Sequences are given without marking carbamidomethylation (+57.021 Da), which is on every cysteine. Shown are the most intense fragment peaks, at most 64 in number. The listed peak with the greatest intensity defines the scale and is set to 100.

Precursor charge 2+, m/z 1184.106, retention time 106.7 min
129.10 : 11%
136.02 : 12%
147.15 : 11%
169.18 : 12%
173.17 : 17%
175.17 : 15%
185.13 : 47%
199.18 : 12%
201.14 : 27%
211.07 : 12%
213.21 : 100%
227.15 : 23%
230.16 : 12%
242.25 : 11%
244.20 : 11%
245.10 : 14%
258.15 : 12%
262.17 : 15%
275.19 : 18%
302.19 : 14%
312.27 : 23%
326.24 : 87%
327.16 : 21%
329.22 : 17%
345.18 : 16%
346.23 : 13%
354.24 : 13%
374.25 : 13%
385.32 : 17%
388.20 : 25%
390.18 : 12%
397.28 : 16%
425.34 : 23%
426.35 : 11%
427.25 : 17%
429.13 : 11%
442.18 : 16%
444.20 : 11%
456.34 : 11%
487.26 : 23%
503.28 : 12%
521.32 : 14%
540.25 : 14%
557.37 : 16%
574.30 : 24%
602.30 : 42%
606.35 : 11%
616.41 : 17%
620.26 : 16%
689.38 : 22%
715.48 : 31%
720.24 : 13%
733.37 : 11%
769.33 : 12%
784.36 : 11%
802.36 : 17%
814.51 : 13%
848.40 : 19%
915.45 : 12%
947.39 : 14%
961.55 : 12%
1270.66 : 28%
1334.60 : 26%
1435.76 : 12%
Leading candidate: VILVNDDYTPM[Oxidation]EFVIDVLQK (firm)
Elemental formula: C108H171N23O34S
Share of listed intensity explained: 46%
Backbone bonds with an ion: 14 of 19
Neutral mass: 2366.197 Da
Residues the ladder does not order: V1-I2, N5-D7, P10-E12
Annotated peaks:
129.10 : 11% y1-H2O
136.02 : 12% imm Y
147.15 : 11% y1
169.18 : 12% ?
173.17 : 17% ?
175.17 : 15% ?
185.13 : 47% a2
199.18 : 12% ?
201.14 : 27% ?
211.07 : 12% ?
213.21 : 100% b2
227.15 : 23% ?
230.16 : 12% ?
242.25 : 11% ?
244.20 : 11% ?
245.10 : 14% ?
258.15 : 12% y2-NH3
262.17 : 15% ?
275.19 : 18% y2
302.19 : 14% ?
312.27 : 23% ?
326.24 : 87% b3
327.16 : 21% ?
329.22 : 17% ?
345.18 : 16% ?
346.23 : 13% ?
354.24 : 13% ?
374.25 : 13% ?
385.32 : 17% ?
388.20 : 25% y3
390.18 : 12% ?
397.28 : 16% a4
425.34 : 23% b4
426.35 : 11% ?
427.25 : 17% ?
429.13 : 11% ?
442.18 : 16% ?
444.20 : 11% ?
456.34 : 11% ?
487.26 : 23% y4
503.28 : 12% ?
521.32 : 14% b5-H2O
540.25 : 14% ?
557.37 : 16% ?
574.30 : 24% ?
602.30 : 42% y5
606.35 : 11% ?
616.41 : 17% ?
620.26 : 16% ?
689.38 : 22% ?
715.48 : 31% y6
720.24 : 13% ?
733.37 : 11% ?
769.33 : 12% b7
784.36 : 11% ?
802.36 : 17% ?
814.51 : 13% y7
848.40 : 19% ?
915.45 : 12% b8-NH3
947.39 : 14% ?
961.55 : 12% y8
1270.66 : 28% ?
1334.60 : 26% y11
1435.76 : 12% y12

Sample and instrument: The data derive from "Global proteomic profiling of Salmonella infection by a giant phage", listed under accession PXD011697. The sample is from Salmonella phage SPN3US. Experimental condition: material: cells; medium: M9CA medium with glucose. The proteins were cleaved with trypsin. Acquisition instrument: Orbitrap Fusion Lumos. Low-resolution MS/MS; allow 0.5 m/z on fragment masses.